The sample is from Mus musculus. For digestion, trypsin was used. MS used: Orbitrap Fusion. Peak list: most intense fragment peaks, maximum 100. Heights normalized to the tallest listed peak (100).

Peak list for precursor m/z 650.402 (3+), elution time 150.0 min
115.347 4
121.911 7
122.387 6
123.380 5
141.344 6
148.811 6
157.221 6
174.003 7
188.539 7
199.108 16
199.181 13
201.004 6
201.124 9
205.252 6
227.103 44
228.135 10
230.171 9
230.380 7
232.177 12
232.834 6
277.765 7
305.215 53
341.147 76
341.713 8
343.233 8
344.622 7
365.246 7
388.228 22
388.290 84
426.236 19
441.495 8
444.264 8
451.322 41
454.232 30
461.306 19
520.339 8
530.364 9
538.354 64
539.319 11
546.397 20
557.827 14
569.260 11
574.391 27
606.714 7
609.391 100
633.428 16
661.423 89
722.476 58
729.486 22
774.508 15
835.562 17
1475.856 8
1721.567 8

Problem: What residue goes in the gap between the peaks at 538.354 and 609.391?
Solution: The gap equals 71.037 and corresponds to alanine (A), which has a residue mass of 71.037.

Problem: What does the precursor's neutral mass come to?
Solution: 1948.184 Da, which is the difference m/z − 1.00728 multiplied by 3.

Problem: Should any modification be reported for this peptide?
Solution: Yes, namely a TMTpro tag on K3 and a TMTpro tag on K12.

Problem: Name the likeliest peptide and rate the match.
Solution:
1. DLK(+304.21)PENLLLASK(+304.21) (confidence 0.99)

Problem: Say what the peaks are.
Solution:
  451.322 y1 +K(+304.21)
  538.354 y2 +S
  609.391 y3 +A
  722.476 y4 +L
  835.562 y5 +L
  661.423 b3 +DLK(+304.21)
  444.264 b5++ +PE
  557.827 b7++ +NL
  520.339 y2-H2O
  201.124 a2
  633.428 a3
  341.147 internal-PEN
  454.232 internal-PENL
  305.215 intact tag

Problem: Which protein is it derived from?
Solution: Calcium/calmodulin-dependent protein kinase type II subunit alpha (Camk2a, P11798), residues 135 to 146 (shared; other genes: 3).

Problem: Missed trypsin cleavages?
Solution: Missed sites: 0.

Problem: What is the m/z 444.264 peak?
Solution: The ion b5++ gives the peak at m/z 444.264; it corresponds to the first 5 residues (DLKPE), charge 2+.